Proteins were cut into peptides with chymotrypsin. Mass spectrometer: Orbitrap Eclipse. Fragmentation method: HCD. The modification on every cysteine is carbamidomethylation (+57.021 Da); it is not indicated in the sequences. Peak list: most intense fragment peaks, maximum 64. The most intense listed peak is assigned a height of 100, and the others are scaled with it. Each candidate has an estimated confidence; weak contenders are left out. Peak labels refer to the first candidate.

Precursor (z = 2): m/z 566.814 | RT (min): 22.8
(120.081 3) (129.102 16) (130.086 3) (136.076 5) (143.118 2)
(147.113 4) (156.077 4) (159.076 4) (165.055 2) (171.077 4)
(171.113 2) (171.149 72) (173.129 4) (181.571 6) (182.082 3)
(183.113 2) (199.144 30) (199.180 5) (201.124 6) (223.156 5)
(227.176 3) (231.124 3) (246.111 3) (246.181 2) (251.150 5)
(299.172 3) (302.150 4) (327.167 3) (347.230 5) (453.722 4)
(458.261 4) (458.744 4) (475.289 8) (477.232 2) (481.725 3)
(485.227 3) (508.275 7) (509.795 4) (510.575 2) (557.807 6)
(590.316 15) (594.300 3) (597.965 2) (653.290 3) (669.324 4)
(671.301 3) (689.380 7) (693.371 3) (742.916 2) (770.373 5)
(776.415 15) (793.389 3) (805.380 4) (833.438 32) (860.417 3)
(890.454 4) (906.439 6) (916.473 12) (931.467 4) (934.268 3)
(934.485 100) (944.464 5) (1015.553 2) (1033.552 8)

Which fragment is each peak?
  147.113 y(1) +K
  246.181 y(2) +V
  347.230 y(3) +T
  475.289 y(4) +Q
  590.316 y(5) +D
  689.380 y(6) +V
  776.415 y(7) +S
  833.438 y(8) +G
  934.485 y(9) +T
  1033.552 y(10) +V
  199.144 b(2) +VV
  129.102 y(1)-18
  130.086 y(1)-17
  458.261 y(4)-17
  916.473 y(9)-18
  458.744 y(9)-18^2+
  508.275 y(10)-18^2+
  171.149 a(2)
  557.807 parent-18^2+
  159.076 TG internal
  173.129 VT-28 internal
  183.113 VT-18 internal
  201.124 VT internal
  246.111 TGS internal

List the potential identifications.
VVTGSVDQTVK - very high, 99%